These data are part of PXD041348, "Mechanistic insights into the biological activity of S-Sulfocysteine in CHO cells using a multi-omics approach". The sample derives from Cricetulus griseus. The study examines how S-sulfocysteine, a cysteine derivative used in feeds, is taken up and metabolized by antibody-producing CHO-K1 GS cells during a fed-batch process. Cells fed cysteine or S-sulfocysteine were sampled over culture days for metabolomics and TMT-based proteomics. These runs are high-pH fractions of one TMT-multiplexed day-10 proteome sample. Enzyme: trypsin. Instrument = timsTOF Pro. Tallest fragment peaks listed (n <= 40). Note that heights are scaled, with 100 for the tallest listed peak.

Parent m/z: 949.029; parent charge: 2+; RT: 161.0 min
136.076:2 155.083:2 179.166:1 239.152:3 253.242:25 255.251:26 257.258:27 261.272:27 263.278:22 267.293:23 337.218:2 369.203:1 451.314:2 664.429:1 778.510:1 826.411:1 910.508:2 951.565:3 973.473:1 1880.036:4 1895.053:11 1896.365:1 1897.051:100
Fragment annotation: 451.31 y1 +K(+304.21) | 664.43 y3 +NV | 826.41 b4 | 973.47 b5 +F | 1897.05 precursor
Assignment: (+304.21)-FMNEFFLNVK(+304.21), 0.90
Elemental formula: C78[13C]14H139N15[15N]4O21S
Explained intensity: 36%
Backbone bonds with an ion: 4 of 9
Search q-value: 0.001